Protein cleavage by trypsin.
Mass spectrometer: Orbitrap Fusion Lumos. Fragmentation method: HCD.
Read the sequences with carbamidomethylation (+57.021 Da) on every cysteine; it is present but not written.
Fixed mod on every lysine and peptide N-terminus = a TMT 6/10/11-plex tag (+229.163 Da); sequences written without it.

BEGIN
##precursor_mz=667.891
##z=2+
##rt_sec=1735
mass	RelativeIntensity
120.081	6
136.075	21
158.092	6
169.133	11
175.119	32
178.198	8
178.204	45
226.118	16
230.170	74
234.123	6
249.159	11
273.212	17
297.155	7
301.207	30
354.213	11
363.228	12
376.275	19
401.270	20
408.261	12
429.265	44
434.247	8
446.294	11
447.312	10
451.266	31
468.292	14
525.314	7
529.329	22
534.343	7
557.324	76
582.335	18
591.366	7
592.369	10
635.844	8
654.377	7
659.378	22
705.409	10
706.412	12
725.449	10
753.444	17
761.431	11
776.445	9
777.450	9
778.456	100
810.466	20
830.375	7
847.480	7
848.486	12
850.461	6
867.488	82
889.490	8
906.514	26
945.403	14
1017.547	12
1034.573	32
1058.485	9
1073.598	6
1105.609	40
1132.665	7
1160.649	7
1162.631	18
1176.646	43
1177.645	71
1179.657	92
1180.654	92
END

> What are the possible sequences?
- AQQPVGGPPVR | 0.99

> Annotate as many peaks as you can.
y1 175.119; y4 468.292; y5 525.314; y6 582.335; y8 778.456; y9 906.514; y10 1034.573; b1 301.207; b2 429.265; b3 557.324; b4 654.377; b5 753.444; b6 810.466; b7 867.488; y1-NH3 158.092; y3-NH3 354.213; y4-NH3 451.266; y8-NH3 761.431; y9-NH3 889.490; y10-NH3 1017.547; b7-NH3 850.461; a1 273.212; a2 401.270; a3 529.329; a5 725.449; precursor-NH3++ 659.378; int QP 226.118; cleaved tag 230.170

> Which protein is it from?
Xylosyltransferase 2 (Xylt2, Q9EPL0), residues 223 to 233.

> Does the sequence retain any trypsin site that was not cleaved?
Zero missed sites.

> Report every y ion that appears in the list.
y1, y4, y5, y6, y8, y9 and y10.

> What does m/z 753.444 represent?
Peak m/z 753.444 -> b5: the first 5 residues (AQQPV), charge 1+.